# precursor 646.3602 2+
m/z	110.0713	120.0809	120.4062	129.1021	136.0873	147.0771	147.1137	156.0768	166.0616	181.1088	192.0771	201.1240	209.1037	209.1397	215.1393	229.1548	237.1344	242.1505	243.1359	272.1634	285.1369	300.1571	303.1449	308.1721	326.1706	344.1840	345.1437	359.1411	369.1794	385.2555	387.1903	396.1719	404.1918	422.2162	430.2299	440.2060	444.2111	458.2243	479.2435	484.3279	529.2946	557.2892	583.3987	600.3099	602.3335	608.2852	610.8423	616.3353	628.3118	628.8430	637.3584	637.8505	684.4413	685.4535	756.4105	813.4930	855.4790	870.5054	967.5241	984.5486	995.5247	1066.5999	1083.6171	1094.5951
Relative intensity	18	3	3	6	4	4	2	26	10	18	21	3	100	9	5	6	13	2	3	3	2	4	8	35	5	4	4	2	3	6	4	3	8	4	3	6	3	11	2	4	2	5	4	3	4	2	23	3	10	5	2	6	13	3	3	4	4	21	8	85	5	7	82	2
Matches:
#1 AHVNGETVVRPL: near certain, 99%
Modifications: none; Elemental formula: C56H94N18O17; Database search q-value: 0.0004; From protein: Sucrase-isomaltase, intestinal (si, A0AC58HWA7); Organism: Danio rerio; Neutral mass: 1290.706 Da; Order taken from the database: P11-L12
Interpreted peaks: y2 at 229.15; y3 at 385.26; y4 at 484.33; y5 at 583.40; y6 at 684.44; y7 at 813.49; y8 at 870.51; y9 at 984.55; y10 at 1083.62; y11^2 at 610.84; b2 at 209.10; b3 at 308.17; b4 at 422.22; b6 at 608.29; y9-17 at 967.52; y10-17 at 1066.60; y11-17^2 at 602.33; a2 at 181.11; precursor-18^2 at 637.36; precursor-17^2 at 637.85; TV internal at 201.12; HV-28 internal at 209.14; HV internal at 237.13; GETV internal at 387.19; imm H at 110.07

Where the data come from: Sample species: Danio rerio. Recorded for this sample: material: gut; genotype: wild type. The protein sample was treated with trypsin for digestion. MS/MS on Orbitrap Exploris 480, fragmentation by HCD.